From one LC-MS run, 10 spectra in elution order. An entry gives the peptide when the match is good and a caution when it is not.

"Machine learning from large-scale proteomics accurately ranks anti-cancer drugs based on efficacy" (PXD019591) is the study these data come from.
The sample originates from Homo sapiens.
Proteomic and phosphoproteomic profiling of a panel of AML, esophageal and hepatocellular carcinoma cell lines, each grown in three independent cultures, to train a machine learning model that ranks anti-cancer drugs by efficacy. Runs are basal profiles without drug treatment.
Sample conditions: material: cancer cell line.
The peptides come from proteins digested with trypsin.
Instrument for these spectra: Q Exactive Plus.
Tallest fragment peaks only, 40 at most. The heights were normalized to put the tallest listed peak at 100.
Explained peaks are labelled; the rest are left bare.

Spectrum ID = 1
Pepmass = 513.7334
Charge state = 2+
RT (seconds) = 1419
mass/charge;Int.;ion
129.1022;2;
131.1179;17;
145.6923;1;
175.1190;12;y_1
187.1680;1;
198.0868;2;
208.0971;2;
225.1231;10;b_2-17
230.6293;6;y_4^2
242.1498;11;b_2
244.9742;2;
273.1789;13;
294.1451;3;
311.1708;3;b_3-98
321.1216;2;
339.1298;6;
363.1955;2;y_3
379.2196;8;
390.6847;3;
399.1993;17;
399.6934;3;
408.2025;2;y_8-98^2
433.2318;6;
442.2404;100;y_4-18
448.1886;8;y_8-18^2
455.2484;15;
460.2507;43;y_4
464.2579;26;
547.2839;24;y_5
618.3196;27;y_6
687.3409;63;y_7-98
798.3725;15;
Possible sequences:
* LQS[Phospho]ASPSTR: 99%
Source protein: Collagen alpha-1(XVII) chain (COL17A1, Q9UMD9); Taxon: Homo sapiens; Observed mass: 1025.452 Da; Residues the ladder does not order: L1-Q2, S7-T8

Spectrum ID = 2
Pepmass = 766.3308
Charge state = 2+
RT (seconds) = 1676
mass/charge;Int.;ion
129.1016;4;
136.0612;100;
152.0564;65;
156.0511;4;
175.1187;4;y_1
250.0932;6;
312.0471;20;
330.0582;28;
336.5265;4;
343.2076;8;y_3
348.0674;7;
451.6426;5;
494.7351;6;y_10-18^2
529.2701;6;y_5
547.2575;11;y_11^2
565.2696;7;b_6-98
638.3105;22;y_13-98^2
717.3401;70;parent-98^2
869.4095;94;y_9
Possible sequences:
* SAS[Phospho]LSHPGGEGEPAR: 40%
* SASLS[Phospho]HPGGEGEPAR: 30%
* S[Phospho]ASLSHPGGEGEPAR: 15%
The site of the modification is ambiguous.
Source protein: Protein Shroom1 (SHROOM1, Q2M3G4); Taxon: Homo sapiens; Observed mass: 1530.647 Da

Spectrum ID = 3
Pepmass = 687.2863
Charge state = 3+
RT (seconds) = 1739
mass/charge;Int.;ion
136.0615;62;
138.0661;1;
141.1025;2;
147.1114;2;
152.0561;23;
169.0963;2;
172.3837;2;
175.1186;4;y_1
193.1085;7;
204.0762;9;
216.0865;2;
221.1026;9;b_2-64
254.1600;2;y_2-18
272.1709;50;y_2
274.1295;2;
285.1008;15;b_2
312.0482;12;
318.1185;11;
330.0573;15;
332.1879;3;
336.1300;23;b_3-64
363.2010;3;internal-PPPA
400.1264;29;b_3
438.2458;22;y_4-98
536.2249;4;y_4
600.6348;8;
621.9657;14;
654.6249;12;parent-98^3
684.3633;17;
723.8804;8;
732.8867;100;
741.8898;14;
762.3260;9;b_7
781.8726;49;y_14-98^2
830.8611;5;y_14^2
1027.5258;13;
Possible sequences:
* HM[Oxidation]DPPPAPVQDRS[Phospho]PS[Phospho]PR: 90%
Source protein: Microtubule-associated protein 1B (MAP1B, P46821); Taxon: Homo sapiens; Observed mass: 2058.837 Da; Residues the ladder does not order: H1-M2, P4-A7, P8-S13, P14-S15

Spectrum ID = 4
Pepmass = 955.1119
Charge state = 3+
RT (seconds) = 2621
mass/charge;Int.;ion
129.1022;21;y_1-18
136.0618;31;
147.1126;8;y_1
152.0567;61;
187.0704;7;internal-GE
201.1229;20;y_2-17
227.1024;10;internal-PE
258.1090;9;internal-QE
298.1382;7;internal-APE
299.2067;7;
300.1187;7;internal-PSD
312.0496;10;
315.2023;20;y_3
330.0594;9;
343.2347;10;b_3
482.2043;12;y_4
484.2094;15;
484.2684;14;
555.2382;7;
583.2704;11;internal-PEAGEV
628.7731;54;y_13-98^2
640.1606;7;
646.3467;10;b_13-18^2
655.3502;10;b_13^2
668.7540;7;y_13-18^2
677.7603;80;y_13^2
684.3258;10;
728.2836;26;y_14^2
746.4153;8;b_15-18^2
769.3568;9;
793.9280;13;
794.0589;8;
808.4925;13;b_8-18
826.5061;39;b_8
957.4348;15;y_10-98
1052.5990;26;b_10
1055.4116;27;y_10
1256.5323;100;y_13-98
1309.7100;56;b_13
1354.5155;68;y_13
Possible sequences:
* KTLPLTTAPEAGEVTPSDSGGQEDS[Phospho]PAK: 90%
Source protein: Transforming acidic coiled-coil-containing protein 2 (TACC2, O95359); Taxon: Homo sapiens; Observed mass: 2862.314 Da; Residues the ladder does not order: K1-L3, P4-A8, P9-E10, A11-E13, P16-D18, S19-D24, P26-A27

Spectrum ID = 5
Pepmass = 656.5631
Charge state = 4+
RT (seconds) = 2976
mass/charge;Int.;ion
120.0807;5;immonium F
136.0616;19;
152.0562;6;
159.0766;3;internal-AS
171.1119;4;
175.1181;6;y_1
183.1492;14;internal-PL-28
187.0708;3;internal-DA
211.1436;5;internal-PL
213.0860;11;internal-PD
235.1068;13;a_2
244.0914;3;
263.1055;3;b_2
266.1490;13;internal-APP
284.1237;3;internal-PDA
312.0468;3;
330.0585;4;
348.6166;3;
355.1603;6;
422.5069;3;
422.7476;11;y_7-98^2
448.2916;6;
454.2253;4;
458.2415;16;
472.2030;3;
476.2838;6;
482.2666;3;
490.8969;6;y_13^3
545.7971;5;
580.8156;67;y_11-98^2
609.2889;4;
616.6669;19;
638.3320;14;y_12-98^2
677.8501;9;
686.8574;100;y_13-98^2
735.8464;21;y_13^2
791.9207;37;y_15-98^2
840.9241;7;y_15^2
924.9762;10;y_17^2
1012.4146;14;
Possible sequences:
* DFTNEAPPAPLPDASASPLS[Phospho]PHRR: 70%
* DFTNEAPPAPLPDASAS[Phospho]PLSPHRR: 15%
* DFTNEAPPAPLPDAS[Phospho]ASPLSPHRR: 5%
The site of the modification is ambiguous.
Source protein: Myosin phosphatase Rho-interacting protein (MPRIP, Q6WCQ1); Taxon: Homo sapiens; Observed mass: 2622.223 Da

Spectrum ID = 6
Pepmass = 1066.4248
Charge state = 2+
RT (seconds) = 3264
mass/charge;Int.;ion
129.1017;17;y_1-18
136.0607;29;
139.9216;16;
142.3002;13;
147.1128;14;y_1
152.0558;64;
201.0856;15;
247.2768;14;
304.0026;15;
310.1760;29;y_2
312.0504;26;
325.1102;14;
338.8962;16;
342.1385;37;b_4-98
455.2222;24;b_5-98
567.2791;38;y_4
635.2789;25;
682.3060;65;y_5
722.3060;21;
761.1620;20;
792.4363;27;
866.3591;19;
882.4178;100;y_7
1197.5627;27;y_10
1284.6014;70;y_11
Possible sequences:
* TGS[Phospho]NIS[Phospho]GASSDISLDEQYK: 70%
* T[Phospho]GSNIS[Phospho]GASSDISLDEQYK: 25%
The site of the modification is ambiguous.
Source protein: Oxysterol-binding protein 1 (OSBP, P22059); Taxon: Homo sapiens; Observed mass: 2130.835 Da

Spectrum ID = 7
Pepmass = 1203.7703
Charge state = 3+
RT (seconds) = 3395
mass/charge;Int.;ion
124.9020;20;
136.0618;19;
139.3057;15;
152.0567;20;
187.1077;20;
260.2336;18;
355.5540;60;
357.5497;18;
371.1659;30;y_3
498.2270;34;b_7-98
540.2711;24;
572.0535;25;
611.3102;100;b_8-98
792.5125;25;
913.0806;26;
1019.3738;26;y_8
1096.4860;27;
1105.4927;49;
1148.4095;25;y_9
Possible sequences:
* GAS[Phospho]AATGIPLES[Phospho]DEDSNDNDNDIENENC[Carbamidomethyl]MHTN: 15%
* GAS[Phospho]AATGIPLESDEDS[Phospho]NDNDNDIENENC[Carbamidomethyl]MHTN: 15%
* GASAAT[Phospho]GIPLES[Phospho]DEDSNDNDNDIENENC[Carbamidomethyl]MHTN: 10%
* GASAAT[Phospho]GIPLESDEDS[Phospho]NDNDNDIENENC[Carbamidomethyl]MHTN: 10%
The site of the modification is ambiguous.
Observed mass: 3608.289 Da

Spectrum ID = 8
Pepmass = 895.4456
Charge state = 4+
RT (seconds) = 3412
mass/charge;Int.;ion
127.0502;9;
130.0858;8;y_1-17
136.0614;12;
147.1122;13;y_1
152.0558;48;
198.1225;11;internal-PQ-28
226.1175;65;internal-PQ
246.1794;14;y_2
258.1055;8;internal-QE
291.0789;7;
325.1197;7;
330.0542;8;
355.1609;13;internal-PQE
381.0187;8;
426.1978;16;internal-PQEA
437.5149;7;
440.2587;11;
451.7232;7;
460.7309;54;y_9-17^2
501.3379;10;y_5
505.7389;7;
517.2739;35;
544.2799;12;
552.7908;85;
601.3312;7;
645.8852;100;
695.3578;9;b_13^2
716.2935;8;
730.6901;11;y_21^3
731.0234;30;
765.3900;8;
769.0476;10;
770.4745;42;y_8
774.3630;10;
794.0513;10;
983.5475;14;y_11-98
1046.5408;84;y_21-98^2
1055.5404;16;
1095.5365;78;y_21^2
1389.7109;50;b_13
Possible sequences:
* GDPQQQSITHIAIPQEAYNAVHVSGS[Phospho]PTALAAVK: 40%
* GDPQQQSITHIAIPQEAYNAVHVS[Phospho]GSPTALAAVK: 15%
The site of the modification is ambiguous.
Observed mass: 3577.753 Da

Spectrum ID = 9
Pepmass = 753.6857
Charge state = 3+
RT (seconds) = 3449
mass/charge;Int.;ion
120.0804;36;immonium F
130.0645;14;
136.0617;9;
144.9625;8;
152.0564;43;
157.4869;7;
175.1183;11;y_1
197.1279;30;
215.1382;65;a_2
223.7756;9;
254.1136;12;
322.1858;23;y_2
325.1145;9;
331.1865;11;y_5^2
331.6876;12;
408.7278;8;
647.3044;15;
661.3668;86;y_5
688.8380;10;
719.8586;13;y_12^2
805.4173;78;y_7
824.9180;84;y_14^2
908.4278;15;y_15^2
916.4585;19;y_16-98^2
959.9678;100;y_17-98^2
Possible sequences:
* ELSNS[Phospho]PLRENSFGSPLEFR: 99%
Source protein: Serine/arginine repetitive matrix protein 2 (SRRM2, Q9UQ35); Taxon: Homo sapiens; Observed mass: 2258.035 Da; Residues the ladder does not order: E1-N4, P6-L7, R8-F12, G13-S14, P15-E17

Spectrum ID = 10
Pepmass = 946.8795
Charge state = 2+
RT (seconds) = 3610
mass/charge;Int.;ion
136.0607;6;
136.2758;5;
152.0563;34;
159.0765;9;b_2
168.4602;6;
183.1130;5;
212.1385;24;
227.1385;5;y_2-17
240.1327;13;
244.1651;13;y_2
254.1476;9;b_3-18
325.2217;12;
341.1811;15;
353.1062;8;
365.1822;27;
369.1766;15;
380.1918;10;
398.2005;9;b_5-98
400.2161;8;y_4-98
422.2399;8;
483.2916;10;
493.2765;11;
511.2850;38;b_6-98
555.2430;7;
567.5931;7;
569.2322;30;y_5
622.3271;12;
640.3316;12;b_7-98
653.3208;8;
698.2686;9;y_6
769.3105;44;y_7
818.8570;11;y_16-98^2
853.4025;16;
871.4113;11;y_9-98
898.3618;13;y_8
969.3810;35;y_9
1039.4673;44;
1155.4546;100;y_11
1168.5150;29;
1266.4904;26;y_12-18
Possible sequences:
* ASLGS[Phospho]LEGEAEAEASS[Phospho]PK: 90%
* ASLGS[Phospho]LEGEAEAEAS[Phospho]SPK: 10%
The site of the modification is ambiguous.
Source protein: Neuroblast differentiation-associated protein AHNAK (AHNAK, Q09666); Taxon: Homo sapiens; Observed mass: 1891.744 Da; Residues the ladder does not order: A1-S2, L3-E7, G8-E9, A14-S16, P17-K18